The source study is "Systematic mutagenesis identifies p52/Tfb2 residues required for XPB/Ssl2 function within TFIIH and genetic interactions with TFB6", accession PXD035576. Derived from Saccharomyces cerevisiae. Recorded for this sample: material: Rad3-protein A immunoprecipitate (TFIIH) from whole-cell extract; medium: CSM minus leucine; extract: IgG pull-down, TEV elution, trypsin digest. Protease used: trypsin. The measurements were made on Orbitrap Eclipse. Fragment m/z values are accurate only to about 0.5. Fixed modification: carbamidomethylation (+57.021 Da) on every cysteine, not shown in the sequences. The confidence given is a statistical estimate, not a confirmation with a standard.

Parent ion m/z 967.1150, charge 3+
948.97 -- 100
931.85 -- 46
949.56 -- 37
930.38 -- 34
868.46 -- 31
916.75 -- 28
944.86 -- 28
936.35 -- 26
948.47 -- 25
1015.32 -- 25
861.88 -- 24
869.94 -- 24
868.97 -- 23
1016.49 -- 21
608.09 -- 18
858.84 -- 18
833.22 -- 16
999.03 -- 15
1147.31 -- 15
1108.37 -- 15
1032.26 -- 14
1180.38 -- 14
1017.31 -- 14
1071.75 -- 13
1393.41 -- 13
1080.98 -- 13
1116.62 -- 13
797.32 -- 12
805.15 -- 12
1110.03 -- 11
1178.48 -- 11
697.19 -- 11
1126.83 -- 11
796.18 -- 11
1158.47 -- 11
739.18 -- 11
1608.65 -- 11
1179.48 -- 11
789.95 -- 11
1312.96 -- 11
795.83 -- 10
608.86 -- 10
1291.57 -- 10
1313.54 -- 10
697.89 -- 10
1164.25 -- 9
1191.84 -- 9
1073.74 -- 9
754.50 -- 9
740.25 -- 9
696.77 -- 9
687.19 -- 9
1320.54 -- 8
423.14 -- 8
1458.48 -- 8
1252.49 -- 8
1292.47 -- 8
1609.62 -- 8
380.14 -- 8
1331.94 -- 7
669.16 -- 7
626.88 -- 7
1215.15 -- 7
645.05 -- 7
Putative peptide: FPLDAELWWYASEIYFEMGQFEK 90%
Theoretical neutral mass: 2898.3251 Da
Bond coverage: 10 of 22
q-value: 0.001
Peak labels: {"y3+": 423.14, "y5+": 608.09, "b11++": 697.19, "y6+": 739.18, "y12++": 754.50, "y13++": 789.95, "b13-H2O++": 795.83, "b13++": 805.15, "y7+": 868.46, "y8+": 1015.32, "b17++": 1080.98, "b9+": 1158.47, "y9+ or y18++": 1178.48, "y10+": 1291.57, "y10+ iso1": 1292.47, "b21++": 1312.96, "b13+": 1608.65, "b13+ iso1": 1609.62}